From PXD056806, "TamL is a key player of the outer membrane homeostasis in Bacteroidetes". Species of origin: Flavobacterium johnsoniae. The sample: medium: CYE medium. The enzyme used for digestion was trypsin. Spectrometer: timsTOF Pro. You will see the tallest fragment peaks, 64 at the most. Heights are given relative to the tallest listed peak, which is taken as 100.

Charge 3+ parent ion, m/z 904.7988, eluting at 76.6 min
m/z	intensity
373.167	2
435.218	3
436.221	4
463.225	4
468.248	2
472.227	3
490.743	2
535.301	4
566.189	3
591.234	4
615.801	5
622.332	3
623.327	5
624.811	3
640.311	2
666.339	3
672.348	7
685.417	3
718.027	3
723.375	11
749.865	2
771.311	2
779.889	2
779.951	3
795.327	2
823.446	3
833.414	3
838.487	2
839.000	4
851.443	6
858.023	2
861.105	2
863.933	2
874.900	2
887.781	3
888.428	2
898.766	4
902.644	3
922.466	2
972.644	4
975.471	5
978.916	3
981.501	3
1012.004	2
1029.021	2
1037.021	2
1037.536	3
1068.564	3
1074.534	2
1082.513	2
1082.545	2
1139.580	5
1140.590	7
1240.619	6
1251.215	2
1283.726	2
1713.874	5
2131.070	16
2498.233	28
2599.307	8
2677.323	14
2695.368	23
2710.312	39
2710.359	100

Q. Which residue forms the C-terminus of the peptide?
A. Arginine (R).

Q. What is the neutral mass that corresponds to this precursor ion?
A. 2711.375 Da, calculated as (m/z − 1.00728) × 3.

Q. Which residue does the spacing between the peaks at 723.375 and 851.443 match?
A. Spacing 128.068 -> glutamine (Q), residue mass 128.059.

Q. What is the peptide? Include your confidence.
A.
1. ITGYFGILHPIATFNSEQTSVNFR, 99%

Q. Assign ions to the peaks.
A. 535.301: y4+, 622.332: y5+, 723.375: y6+, 851.443: y7+, 490.743: y8++, 1037.536: y18++, 2131.070: y19+, 1139.580: y20++, 2498.233: y22+, 2599.307: y23+, 435.218: b4+, 1283.726: b12+, 823.446: b15++, 833.414: y7-H2O+, 1029.021: y18-NH3++, 1240.619: y22-H2O++, 922.466: b17-H2O++, 1037.021: b19-H2O++

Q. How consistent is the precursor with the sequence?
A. The calculated value is m/z 904.7975, and the resulting error is +1.4 ppm.